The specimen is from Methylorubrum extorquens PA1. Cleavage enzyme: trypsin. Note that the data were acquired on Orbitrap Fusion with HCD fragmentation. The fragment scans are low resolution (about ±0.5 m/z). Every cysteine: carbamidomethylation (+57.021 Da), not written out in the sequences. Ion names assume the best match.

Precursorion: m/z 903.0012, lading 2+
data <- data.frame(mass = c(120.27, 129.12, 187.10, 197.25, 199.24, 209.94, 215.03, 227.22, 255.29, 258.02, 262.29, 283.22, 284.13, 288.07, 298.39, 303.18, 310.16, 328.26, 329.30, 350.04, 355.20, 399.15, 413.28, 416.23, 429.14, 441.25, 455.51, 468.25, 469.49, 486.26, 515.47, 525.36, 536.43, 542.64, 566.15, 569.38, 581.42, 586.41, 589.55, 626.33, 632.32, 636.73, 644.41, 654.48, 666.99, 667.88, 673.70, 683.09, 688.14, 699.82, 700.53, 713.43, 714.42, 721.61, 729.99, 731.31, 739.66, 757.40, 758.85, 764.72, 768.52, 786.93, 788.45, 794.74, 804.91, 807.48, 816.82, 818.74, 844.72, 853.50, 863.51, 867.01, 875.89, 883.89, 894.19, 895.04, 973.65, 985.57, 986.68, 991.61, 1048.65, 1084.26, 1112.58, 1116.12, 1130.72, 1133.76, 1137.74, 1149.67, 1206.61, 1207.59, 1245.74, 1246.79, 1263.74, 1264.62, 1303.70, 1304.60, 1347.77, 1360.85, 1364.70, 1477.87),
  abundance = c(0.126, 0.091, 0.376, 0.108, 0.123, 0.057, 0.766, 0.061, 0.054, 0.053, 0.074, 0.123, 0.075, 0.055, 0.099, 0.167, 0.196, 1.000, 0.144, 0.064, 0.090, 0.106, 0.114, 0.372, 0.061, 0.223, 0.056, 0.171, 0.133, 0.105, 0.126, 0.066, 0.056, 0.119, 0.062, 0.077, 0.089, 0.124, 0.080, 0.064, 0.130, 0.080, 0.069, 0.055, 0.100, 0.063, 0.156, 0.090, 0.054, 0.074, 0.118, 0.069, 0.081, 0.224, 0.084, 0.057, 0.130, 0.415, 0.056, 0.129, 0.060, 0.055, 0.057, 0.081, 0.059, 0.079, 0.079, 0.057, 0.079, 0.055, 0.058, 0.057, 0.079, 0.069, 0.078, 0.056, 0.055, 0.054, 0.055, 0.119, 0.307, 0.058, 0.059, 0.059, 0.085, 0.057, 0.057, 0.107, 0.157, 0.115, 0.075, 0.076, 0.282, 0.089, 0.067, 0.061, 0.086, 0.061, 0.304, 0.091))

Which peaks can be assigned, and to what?
303.18,y2
416.23,y3
515.47,y4
586.41,y5
700.53,y6
757.40,y7
991.61,y9
1048.65,y10
1149.67,y11
1206.61,y12
1263.74,y13
632.32,y13++
1364.70,y14
683.09,y14++
1477.87,y15
739.66,y15++
215.03,b2
328.26,b3
441.25,b4
399.15,y3-NH3
569.38,y5-NH3
1245.74,y13-H2O
1347.77,y14-NH3
197.25,b2-H2O
310.16,b3-H2O
581.42,b6-H2O
187.10,a2
413.28,a4
894.19,precursor-H2O++
1207.59,y12 isotope
1264.62,y13 isotope

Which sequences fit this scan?
- TLLITGGTGSFGNAVIQR | very strong, 99%

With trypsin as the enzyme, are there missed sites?
The peptide contains none.

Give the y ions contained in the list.
y2, y3, y4, y5, y6, y7, y9, y10, y11, y12, y13, y14 and y15.